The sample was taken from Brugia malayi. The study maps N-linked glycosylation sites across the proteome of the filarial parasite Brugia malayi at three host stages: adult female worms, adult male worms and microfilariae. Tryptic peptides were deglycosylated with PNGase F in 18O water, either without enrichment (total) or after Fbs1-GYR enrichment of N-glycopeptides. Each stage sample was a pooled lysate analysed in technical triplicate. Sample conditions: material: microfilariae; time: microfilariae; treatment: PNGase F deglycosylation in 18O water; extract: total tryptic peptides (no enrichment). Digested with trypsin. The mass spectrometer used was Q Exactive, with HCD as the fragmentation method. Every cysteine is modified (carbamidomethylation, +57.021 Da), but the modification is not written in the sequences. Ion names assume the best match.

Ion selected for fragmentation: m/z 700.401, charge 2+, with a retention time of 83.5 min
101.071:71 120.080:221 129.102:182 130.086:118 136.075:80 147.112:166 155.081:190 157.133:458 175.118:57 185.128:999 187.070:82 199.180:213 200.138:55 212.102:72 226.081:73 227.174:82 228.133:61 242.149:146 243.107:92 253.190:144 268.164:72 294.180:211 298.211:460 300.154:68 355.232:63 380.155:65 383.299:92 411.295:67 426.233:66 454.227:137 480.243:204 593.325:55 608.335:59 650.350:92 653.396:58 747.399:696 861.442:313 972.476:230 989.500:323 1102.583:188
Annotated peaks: {"immonium Q": 101.071, "immonium F": 120.080, "y_1-H2O": 129.102, "y_1-NH3": 130.086, "y_1": 147.112, "internal PG": 155.081, "a_2": 157.133, "b_2": 185.128, "internal GE": 187.070, "internal LI-CO": 199.180, "internal NP": 212.102, "internal LI": 227.174, "internal GLG": 228.133, "internal IQ": 242.149, "internal QN": 243.107, "internal PGL": 268.164, "y_2": 294.180, "b_3": 298.211, "internal LGE": 300.154, "internal LIQ": 355.232, "a_4": 383.299, "b_4": 411.295, "internal PGLGE": 454.227, "y_4": 480.243, "y_5": 593.325, "y_11++": 608.335, "y_6": 650.350, "b_6": 653.396, "y_7": 747.399, "y_8": 861.442, "y_9-NH3": 972.476, "y_9": 989.500, "y_10": 1102.583}
Peptide candidates:
- IALIQNPGLGEFK: confident, 99%
Formula: C65H106N16O18; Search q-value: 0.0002; Protein match: Bm4297, isoform b (bma-isy-1, A0A0K0JE14); Species: Brugia malayi; Observed mass: 1398.787 Da; Residues the ladder does not order: I1-A2, G10-E11